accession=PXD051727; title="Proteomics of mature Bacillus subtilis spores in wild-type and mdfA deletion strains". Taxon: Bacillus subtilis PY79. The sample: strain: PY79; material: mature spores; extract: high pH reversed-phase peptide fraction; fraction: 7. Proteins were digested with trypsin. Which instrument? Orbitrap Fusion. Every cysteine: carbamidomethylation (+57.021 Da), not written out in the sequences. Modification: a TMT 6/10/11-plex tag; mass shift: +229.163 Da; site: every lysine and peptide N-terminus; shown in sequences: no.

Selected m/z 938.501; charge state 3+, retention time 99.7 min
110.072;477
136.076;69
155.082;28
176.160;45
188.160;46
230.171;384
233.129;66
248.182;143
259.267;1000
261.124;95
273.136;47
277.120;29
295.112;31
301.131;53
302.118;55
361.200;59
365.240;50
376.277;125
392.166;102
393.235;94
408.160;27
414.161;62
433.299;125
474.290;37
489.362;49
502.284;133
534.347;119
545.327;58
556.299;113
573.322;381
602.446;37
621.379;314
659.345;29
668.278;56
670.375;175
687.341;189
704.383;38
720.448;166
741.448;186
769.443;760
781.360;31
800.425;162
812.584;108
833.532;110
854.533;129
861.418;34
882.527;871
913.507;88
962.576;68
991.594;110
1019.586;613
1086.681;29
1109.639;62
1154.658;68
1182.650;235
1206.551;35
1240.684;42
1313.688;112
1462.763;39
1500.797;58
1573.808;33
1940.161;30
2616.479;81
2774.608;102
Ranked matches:
1. SGQAPVIHYMPYMFELVSTGK 99%
Elemental formula: C124[13C]8H203N27[15N]2O34S2; Matched intensity: 72%; Cleavages seen: 17 of 20; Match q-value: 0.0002; Organism: Bacillus subtilis; Neutral mass: 2812.481 Da; Residues whose order the peaks leave open: S1-Q3, P11-Y12
Peaks accounted for:
110.072  immonium H
136.076  immonium Y
230.171  cleaved tag
233.129  int. PY-CO
261.124  int. PY
273.136  int. HY-CO
277.120  int. FE
295.112  int. YM
301.131  int. HY
376.277  y1
392.166  int. YMP
408.160  int. MFE
433.299  y2
474.290  a3
502.284  b3
534.347  y3
545.327  a4
556.299  b4-NH3
573.322  b4
621.379  y4
668.278  int. PYMFE
670.375  b5
720.448  y5
741.448  a6
769.443  b6
781.360  int. PYMFEL
833.532  y6
854.533  a7
882.527  b7
962.576  y7
991.594  a8
1019.586  b8
1109.639  y8
1154.658  a9
1182.650  b9
1240.684  y9
1313.688  b10
1500.797  y11
1573.808  b12